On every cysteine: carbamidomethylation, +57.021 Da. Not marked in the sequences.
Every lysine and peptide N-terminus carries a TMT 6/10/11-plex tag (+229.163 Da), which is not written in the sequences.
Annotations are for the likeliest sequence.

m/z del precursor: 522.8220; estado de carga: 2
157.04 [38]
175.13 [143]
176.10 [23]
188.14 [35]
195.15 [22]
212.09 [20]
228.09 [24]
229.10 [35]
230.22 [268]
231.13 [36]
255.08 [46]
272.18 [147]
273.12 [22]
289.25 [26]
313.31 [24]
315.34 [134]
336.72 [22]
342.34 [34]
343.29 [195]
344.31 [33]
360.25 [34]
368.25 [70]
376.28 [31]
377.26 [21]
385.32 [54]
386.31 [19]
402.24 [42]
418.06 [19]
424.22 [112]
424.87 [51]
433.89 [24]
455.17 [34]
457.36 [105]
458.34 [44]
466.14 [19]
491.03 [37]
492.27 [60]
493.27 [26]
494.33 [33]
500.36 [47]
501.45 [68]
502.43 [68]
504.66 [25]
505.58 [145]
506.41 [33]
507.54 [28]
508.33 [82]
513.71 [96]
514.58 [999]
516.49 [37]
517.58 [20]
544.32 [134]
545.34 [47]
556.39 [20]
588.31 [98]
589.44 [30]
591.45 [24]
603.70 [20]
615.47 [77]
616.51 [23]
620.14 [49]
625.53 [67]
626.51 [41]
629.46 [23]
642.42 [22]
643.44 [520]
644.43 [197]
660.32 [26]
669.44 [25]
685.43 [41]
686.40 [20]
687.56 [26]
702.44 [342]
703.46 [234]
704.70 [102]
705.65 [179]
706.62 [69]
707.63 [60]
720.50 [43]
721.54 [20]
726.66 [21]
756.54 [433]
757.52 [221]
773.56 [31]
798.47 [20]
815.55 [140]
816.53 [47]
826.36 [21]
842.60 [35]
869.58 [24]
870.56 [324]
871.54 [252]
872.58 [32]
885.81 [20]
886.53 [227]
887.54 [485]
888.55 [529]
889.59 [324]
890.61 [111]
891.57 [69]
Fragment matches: 175.13 y1 +R; 289.25 y2 +N; 402.24 y3 +I; 501.45 y4 +V; 588.31 y5 +S; 702.44 y6 +N; 343.29 b1 +I; 457.36 b2 +N; 544.32 b3 +S; 643.44 b4 +V; 756.54 b5 +I; 870.56 b6 +N; 272.18 y2-NH3; 685.43 y6-NH3; 315.34 a1; 513.71 precursor-H2O++; 458.34 b2 M+1; 545.34 b3 M+1; 589.44 y5 M+1; 644.43 b4 M+1; 686.40 y6-NH3 M+1; 757.52 b5 M+1
Call: INSVINR (confident)
Modifications: only the fixed ones; Monoisotopic mass: 1043.6290 Da; Precursor mass error: +0.4 ppm; Cleavages seen: 6 of 6; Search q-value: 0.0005; Protein's organism: Homo sapiens; Residues whose order the peaks leave open: none

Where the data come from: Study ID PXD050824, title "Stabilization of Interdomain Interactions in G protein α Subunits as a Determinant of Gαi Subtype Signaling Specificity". Sample organism: Homo sapiens. Digestion of the proteins employed trypsin. Acquisition details: instrument Orbitrap Fusion, fragmentation CID. Fragment masses are of low resolution, good to about 0.5 m/z.